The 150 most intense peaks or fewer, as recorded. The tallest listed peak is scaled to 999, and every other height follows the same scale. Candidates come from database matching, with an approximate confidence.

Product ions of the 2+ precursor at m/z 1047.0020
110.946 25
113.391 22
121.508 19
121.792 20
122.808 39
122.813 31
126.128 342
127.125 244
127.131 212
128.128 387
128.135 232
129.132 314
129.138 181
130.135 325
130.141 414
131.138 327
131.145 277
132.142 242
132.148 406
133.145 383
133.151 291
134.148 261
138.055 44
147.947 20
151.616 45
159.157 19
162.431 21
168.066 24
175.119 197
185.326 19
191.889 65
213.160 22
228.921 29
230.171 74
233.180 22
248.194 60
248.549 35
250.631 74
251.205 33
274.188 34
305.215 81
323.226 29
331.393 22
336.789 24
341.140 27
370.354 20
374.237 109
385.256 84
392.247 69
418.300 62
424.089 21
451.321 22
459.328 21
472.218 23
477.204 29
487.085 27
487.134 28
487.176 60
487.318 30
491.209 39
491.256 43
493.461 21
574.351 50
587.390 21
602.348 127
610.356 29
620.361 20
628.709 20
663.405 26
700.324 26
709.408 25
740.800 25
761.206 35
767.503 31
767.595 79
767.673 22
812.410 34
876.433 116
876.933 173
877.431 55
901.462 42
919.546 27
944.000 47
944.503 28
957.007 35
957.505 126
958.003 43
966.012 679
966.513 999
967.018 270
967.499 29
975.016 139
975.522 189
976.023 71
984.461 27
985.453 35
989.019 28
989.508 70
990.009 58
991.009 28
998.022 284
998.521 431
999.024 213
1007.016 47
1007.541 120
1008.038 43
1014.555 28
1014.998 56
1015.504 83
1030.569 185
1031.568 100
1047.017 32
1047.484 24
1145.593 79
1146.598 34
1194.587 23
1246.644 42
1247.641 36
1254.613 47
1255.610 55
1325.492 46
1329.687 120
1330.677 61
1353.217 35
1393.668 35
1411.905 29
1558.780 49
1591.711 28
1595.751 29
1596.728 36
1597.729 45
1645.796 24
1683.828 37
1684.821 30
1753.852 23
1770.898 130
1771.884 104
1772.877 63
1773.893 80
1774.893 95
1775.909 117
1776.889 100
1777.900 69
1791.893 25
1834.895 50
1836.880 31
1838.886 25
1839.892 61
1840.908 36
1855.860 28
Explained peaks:
* 126.128 = reporter ion
* 127.125 = reporter ion
* 127.131 = reporter ion
* 128.128 = reporter ion
* 128.135 = reporter ion
* 129.132 = reporter ion
* 129.138 = reporter ion
* 130.135 = reporter ion
* 130.141 = reporter ion
* 131.138 = reporter ion
* 131.145 = reporter ion
* 132.142 = reporter ion
* 132.148 = reporter ion
* 133.145 = reporter ion
* 133.151 = reporter ion
* 134.148 = reporter ion
* 175.119 = y1
* 274.188 = y2
* 305.215 = intact tag
* 472.218 = b1
* 487.318 = b2-98
* 602.348 = b3-98
* 700.324 = b3
* 998.022 = p-98(2+)
* 998.521 = p-98(2+) M+1
* 999.024 = p-98(2+) M+2
* 1014.998 = p-64(2+)
* 1015.504 = p-64(2+) M+1
* 1030.569 = y9
* 1031.568 = y9 M+1
* 1145.593 = y10
* 1146.598 = y10 M+1
* 1246.644 = y11
* 1247.641 = y11 M+1
* 1393.668 = y12
Top hit: (tmtpro)-S(ph)LDM(ox)TDNTNSQLVVR
Est. probability: 90%
Modified residues: a TMTpro tag on the N-terminus, phosphorylation on S1 and oxidation on M4 | Chemical formula: C76[13C]7H143N22[15N]2O34PS | Calculated monoisotopic mass: 2091.9832 Da | Matched intensity: 49% | Protein match: Rho guanine nucleotide exchange factor 7 (Arhgef7, Q9ES28) | Measured neutral mass: 2091.989 Da

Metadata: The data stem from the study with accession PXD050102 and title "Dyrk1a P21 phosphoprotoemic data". Organism of origin: Mus musculus. The sample: material: whole brain; time: postnatal day 21; extract: phosphopeptide immunoaffinity enrichment. Digestion of the proteins employed trypsin. Tandem mass spectra were obtained on Orbitrap Fusion by means of HCD fragmentation.